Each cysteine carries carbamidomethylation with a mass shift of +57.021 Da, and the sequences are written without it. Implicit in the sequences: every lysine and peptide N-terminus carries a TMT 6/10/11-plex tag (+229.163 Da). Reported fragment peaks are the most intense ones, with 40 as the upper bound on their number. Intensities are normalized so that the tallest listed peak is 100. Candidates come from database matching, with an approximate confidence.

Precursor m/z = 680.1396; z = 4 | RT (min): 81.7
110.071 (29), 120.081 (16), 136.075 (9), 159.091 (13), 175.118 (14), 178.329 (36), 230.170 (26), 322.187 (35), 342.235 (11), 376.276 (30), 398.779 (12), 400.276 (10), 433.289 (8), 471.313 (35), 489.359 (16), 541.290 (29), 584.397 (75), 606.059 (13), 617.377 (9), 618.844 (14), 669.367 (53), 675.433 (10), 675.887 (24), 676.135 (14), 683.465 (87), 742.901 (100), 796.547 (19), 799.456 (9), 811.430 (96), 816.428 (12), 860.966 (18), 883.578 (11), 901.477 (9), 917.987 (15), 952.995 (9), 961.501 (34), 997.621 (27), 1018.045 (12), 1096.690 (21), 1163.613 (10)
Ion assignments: 175.118 = y1, 322.187 = y2, 618.844 = y8++, 669.367 = y9++, 742.901 = y10++, 811.430 = y11++, 541.290 = y11+++, 860.966 = y12++, 917.987 = y13++, 961.501 = y14++, 1018.045 = y15++, 400.276 = b2, 471.313 = b3, 584.397 = b4, 683.465 = b5, 796.547 = b6, 883.578 = b7, 997.621 = b8, 1096.690 = b9, 617.377 = b10++, 799.456 = b18+++, 952.995 = y14-NH3++, 675.887 = precursor-NH3++++, 110.071 = immonium H, 120.081 = immonium F, 230.170 = whole tag, 676.135 = precursor-NH3++++ 13C
Best match: GLALVLSNVHFTGEKELEFR
Assignment confidence: confident, 99%
Calculated monoisotopic mass: 2716.5318 Da; Precursor error: -0.9 ppm; Matched intensity: 82%

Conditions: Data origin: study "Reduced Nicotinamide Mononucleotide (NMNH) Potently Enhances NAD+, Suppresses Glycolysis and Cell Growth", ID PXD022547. The biological material was derived from Homo sapiens. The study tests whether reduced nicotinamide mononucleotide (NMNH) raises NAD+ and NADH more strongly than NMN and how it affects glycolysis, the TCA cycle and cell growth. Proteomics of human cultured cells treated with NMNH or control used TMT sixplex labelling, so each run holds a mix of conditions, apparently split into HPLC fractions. The sample: material: cultured cells. Digested with trypsin. Instrument = Orbitrap Fusion Lumos; fragmentation = HCD.